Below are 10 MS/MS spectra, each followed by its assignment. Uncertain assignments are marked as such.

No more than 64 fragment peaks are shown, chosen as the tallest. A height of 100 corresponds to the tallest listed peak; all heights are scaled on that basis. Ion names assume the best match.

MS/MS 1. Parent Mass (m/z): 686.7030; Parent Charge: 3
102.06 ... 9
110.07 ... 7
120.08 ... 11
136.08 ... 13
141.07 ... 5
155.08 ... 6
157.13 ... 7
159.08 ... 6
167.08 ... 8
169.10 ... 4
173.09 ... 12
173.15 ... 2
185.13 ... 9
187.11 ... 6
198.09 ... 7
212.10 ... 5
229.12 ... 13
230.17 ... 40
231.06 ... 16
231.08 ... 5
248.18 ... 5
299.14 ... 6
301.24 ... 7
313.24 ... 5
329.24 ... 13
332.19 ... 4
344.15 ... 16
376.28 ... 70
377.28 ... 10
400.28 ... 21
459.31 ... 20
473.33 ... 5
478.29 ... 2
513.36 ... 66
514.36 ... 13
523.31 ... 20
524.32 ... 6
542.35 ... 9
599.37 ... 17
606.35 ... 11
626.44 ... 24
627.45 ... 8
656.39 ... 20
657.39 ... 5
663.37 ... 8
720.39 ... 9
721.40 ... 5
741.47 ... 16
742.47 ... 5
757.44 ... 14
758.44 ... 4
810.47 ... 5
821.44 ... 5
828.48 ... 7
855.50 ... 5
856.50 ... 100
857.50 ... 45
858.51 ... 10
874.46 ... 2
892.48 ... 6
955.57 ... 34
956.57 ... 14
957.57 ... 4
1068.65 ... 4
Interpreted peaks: 376.28 -> y1 +K[+229.1629], 656.39 -> y3 +VT[+79.9663], 626.44 -> b4, 459.31 -> y2-H3PO4, 230.17 -> y2-H3PO4(2+), 892.48 -> b6-H2O, 110.07 -> H immonium, 377.28 -> y1 M+1, 627.45 -> b4 M+1, 657.39 -> y3 M+1
Sequence: [+229.1629]-GTTHRQLVLS[+79.9663]VT[+79.9663]K[+229.1629]
How sure: 40%
Could also be: [+229.1629]-GT[+79.9663]THRQLVLSVT[+79.9663]K[+229.1629], probability 5%; [+229.1629]-GTT[+79.9663]HRQLVLSVT[+79.9663]K[+229.1629], probability 5%; none of these, probability 50%

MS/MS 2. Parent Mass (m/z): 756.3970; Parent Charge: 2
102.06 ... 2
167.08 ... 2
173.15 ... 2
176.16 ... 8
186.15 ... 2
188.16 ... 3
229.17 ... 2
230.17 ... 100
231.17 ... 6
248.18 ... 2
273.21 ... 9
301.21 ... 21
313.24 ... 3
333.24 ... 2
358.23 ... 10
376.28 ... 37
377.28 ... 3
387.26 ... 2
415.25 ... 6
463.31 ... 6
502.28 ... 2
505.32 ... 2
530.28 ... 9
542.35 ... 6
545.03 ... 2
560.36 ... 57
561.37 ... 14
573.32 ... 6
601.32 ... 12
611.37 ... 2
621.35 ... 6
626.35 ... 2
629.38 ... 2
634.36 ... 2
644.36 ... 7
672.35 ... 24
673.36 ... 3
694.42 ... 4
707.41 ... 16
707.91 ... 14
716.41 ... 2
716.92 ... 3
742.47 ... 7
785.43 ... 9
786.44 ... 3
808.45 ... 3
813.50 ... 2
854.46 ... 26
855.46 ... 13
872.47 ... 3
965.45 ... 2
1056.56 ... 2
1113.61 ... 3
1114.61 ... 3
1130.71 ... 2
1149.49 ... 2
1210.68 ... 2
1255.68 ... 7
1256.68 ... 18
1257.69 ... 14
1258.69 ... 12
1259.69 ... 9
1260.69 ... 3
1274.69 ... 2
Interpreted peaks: 376.28 -> y1 +K[+229.1629], 530.28 -> y3 +GP, 601.32 -> y4 +A, 672.35 -> y5 +A, 785.43 -> y6 +L, 560.36 -> b3 +[+229.1629]-SDQ, 358.23 -> y1-H2O, 854.46 -> y7-H3PO4, 542.35 -> b3-H2O, 629.38 -> b4-H3PO4, 742.47 -> b5-H3PO4, 813.50 -> b6-H3PO4, 707.41 -> precursor-H3PO4(2+), 377.28 -> y1 M+1, 561.37 -> b3 M+1, 673.36 -> y5 M+1, 786.44 -> y6 M+1, 855.46 -> y7-H3PO4 M+1
Sequence: [+229.1629]-SDQS[+79.9663]LAAGPK[+229.1629]
How sure: 90%
Could also be: [+229.1629]-S[+79.9663]DQSLAAGPK[+229.1629], probability 10%

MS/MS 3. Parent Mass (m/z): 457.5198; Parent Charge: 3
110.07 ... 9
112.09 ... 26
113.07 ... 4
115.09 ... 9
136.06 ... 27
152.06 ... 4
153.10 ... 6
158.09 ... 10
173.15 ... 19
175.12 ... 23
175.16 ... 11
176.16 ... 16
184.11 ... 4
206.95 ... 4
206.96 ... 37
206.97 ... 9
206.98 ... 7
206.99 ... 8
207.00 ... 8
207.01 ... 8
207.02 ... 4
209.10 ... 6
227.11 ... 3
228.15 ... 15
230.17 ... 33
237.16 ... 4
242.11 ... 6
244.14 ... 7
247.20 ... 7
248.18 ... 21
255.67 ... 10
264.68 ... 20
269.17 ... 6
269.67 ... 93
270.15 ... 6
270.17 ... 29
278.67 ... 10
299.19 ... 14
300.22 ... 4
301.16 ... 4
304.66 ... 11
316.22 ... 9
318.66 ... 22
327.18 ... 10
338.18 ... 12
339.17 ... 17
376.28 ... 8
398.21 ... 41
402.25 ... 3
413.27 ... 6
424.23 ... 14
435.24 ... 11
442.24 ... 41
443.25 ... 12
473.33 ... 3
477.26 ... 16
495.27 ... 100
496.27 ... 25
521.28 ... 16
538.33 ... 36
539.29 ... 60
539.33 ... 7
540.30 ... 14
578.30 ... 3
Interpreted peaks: 175.12 -> y1 +R, 158.09 -> y1-NH3, 244.14 -> y2-H3PO4, 228.15 -> b2-H3PO4(2+)
Sequence: [+229.1629]-S[+79.9663]RT[+79.9663]PPTS[+79.9663]R
How sure: 95%
Could also be: -

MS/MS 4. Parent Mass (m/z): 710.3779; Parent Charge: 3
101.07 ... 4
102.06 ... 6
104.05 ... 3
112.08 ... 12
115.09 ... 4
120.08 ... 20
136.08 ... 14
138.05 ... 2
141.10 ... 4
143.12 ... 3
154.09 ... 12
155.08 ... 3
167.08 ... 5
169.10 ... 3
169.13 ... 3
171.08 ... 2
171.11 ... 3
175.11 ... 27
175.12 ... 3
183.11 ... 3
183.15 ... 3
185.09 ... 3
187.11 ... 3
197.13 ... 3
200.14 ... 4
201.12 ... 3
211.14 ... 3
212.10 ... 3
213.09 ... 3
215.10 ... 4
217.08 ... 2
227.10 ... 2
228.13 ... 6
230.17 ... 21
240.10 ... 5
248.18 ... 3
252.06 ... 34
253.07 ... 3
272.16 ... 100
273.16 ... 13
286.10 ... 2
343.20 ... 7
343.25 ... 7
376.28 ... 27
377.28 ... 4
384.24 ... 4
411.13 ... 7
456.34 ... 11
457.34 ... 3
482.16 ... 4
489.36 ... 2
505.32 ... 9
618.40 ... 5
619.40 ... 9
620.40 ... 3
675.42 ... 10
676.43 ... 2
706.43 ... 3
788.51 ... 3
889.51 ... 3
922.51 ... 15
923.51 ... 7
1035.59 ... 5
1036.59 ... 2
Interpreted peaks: nothing assigned
Sequence: no peptide assigned

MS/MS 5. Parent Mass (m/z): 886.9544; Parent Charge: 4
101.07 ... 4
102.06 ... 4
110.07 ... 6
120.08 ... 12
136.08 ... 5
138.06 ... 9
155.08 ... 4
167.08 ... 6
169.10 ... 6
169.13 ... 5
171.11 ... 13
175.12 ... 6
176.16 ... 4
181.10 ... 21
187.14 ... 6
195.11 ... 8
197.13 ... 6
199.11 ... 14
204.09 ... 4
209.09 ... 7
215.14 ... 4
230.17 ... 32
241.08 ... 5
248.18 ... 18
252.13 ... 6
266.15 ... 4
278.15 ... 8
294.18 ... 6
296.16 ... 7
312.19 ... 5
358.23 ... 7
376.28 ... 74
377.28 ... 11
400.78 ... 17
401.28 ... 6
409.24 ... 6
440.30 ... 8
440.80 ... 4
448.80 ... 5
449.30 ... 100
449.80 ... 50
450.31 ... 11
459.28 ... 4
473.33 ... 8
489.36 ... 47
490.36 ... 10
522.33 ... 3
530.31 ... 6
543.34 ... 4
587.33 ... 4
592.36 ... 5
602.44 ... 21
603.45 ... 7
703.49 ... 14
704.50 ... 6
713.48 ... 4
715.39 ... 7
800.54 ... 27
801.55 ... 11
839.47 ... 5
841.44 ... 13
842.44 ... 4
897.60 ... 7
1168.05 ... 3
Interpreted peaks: nothing assigned
Sequence: none found

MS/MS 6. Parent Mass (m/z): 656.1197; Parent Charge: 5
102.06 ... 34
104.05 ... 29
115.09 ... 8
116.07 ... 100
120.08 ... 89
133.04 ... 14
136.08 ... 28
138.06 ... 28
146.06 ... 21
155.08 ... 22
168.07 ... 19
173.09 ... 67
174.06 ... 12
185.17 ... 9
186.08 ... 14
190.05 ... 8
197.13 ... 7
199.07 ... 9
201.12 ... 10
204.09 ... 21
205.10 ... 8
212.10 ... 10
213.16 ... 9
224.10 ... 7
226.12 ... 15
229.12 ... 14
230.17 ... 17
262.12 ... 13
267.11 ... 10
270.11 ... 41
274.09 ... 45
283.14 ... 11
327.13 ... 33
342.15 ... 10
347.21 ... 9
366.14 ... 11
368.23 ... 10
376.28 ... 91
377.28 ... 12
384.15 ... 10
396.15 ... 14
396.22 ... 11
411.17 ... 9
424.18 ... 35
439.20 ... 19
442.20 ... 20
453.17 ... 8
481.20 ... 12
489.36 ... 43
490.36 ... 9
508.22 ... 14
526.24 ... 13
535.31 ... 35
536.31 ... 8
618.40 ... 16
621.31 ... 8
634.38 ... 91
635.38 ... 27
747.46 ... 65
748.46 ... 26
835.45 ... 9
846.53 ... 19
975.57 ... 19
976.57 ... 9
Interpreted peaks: nothing assigned
Sequence: unassigned

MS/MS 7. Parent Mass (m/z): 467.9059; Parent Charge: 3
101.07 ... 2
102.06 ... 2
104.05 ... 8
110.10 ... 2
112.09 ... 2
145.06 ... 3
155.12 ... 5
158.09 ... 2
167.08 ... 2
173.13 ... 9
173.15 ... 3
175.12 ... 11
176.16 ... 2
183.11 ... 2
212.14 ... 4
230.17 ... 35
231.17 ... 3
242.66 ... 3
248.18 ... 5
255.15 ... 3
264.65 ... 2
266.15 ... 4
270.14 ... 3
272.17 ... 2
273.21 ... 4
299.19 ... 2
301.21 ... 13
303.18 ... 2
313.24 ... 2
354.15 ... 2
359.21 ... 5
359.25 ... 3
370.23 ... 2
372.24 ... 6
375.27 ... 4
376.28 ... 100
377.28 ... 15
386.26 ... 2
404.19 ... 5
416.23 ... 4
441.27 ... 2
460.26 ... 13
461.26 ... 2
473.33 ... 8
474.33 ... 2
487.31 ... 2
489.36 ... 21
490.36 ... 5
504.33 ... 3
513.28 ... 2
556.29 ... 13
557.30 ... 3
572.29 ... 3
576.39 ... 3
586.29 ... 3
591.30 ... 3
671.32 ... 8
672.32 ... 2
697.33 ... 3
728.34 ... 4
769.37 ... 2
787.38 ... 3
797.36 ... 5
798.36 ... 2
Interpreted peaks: 376.28 -> y1 +K[+229.1629], 489.36 -> y2 +L, 576.39 -> y3 +S, 301.21 -> b1 +[+229.1629]-A, 372.24 -> b2 +A, 769.37 -> b5 +S[+79.9663]DD, 441.27 -> b3-H3PO4, 556.29 -> b4-H3PO4, 671.32 -> b5-H3PO4, 728.34 -> b6-H3PO4, 273.21 -> a1, 377.28 -> y1 M+1, 490.36 -> y2 M+1, 557.30 -> b4-H3PO4 M+1, 672.32 -> b5-H3PO4 M+1
Sequence: [+229.1629]-AAS[+79.9663]DDGSLK[+229.1629]
How sure: 90%
Could also be: -

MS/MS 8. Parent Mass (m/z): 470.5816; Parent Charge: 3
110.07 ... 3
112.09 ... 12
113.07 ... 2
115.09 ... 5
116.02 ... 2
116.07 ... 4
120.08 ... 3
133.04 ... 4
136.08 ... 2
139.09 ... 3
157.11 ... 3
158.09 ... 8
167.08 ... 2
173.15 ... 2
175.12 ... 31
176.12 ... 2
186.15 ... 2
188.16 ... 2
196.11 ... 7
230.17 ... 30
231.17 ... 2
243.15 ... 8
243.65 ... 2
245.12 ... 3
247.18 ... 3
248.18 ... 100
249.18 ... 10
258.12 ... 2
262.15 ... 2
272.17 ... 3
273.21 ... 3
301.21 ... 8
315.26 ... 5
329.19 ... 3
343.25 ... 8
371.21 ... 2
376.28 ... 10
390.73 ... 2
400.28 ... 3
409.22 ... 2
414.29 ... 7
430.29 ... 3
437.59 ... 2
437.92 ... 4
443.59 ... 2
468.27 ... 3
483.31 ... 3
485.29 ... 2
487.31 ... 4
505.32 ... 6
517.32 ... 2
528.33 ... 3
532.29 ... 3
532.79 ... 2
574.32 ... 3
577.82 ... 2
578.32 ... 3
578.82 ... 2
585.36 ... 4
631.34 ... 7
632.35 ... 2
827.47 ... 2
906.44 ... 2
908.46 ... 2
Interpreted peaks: nothing assigned
Sequence: no confident match

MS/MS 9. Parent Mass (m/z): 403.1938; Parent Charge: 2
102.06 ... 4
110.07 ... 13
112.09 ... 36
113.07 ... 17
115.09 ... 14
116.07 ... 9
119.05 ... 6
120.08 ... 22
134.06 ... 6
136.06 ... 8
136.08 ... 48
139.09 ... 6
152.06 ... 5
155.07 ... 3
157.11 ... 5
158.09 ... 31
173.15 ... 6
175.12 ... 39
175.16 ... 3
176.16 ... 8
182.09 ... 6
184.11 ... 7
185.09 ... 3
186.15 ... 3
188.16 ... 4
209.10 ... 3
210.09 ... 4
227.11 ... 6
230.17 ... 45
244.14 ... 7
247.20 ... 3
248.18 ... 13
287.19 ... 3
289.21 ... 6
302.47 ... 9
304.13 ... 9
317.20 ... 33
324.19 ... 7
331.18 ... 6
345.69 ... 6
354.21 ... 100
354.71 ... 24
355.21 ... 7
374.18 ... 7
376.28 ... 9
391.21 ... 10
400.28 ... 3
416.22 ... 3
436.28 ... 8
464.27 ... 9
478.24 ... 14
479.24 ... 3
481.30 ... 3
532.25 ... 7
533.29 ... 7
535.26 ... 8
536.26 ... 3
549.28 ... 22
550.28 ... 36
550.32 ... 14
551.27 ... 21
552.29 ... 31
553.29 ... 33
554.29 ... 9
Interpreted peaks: nothing assigned
Sequence: unassigned

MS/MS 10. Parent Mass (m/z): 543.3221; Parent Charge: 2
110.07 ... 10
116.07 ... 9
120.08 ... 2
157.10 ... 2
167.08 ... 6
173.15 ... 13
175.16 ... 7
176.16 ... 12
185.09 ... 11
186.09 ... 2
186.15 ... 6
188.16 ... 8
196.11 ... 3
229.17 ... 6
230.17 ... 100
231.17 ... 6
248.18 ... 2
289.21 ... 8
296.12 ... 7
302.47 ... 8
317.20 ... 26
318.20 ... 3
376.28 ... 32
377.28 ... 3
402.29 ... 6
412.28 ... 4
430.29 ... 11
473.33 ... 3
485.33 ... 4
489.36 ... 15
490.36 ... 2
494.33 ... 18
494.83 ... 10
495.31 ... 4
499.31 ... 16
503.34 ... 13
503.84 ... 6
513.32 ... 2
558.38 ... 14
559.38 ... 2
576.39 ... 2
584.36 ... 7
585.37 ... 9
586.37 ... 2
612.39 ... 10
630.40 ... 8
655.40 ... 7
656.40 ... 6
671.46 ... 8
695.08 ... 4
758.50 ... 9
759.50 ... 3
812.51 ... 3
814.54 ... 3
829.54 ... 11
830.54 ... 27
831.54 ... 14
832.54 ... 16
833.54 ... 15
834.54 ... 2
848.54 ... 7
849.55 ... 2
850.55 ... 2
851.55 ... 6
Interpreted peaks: nothing assigned
Sequence: unknown

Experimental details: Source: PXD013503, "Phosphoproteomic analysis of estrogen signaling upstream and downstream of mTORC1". This one is from Homo sapiens. The study examines how estrogen signaling in breast cancer cells acts upstream and downstream of mTORC1 by comparing phosphoproteomes of cells treated with estrogen alone or with estrogen plus the mTOR inhibitor rapamycin. The samples were TMT-labelled and pooled, and each run holds all conditions mixed. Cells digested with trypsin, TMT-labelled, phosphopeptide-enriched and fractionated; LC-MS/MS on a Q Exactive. Data acquired on Q Exactive. Fragments were measured at unit resolution, so match them within 0.5 m/z.